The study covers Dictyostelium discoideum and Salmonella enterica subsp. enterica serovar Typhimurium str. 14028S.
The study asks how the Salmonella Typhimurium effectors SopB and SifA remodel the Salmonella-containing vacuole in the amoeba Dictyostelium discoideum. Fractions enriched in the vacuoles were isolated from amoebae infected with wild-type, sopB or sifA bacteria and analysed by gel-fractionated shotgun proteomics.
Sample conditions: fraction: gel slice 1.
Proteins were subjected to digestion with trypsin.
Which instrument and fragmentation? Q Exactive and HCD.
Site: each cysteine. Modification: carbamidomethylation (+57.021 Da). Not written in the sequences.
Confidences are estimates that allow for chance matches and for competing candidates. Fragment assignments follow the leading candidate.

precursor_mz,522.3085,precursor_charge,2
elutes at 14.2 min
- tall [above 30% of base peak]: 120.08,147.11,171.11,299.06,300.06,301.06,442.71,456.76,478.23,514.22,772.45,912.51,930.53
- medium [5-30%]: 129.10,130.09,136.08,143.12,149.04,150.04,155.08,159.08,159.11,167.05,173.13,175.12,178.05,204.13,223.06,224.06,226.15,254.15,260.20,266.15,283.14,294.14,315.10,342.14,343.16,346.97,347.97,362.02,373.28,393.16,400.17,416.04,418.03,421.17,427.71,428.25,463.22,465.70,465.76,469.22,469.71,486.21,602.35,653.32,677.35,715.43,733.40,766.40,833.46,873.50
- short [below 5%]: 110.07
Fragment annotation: y1 147.11, y2 260.20, y3 373.28, y5 602.35, y6 715.43, y7 772.45, y8 873.50, y9 930.53, y9^2 465.76, b2 171.11, y1-H2O 129.10, y1-NH3 130.09, y8-H2O^2 428.25, y9-H2O 912.51, y9-H2O^2 456.76, b3-H2O 254.15, b7-H2O 653.32, b8-H2O 766.40, a2 143.12, int(IND) 343.16
Proposed sequence: IGTGINDLLK
Estimated probability: 99%
Chemical formula: C46H82N12O15
Precursor error: +0.2 ppm
Bonds covered: 8 of 9
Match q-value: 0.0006
Precursor neutral mass: 1042.602 Da
Order not shown by the fragments: N6-D7